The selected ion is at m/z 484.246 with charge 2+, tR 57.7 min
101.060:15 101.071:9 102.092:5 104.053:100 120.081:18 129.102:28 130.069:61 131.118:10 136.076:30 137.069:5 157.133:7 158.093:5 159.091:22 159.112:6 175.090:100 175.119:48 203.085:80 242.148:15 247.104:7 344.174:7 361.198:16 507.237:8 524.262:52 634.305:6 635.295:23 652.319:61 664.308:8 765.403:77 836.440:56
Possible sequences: {"MALQYWR": "99%"}
Mods: none | Formula: C45H66N12O10S | Monoisotopic mass: 966.4746 Da | Bonds covered: 6 of 6 | Precursor neutral mass: 966.477 Da | Order not fixed by the main ion series: none
Peak labels: 175.12 is y1 +R, 361.20 is y2 +W, 524.26 is y3 +Y, 652.32 is y4 +Q, 765.40 is y5 +L, 836.44 is y6 +A, 203.09 is b2 +MA, 158.09 is y1-NH3, 344.17 is y2-NH3, 507.24 is y3-NH3, 634.31 is y4-H2O, 635.30 is y4-NH3, 175.09 is a2, 242.15 is internal LQ, 101.07 is imm. Q, 104.05 is imm. M, 136.08 is imm. Y, 159.09 is imm. W

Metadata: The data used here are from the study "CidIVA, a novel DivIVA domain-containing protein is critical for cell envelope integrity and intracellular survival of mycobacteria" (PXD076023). The sample: organism: Mycobacterium smegmatis; material: cell lysate immunoprecipitate; treatment: anti-FLAG pull-down; time: 12 h growth. The peptides result from digestion with trypsin. Fragmentation: HCD; instrument: orbitrap.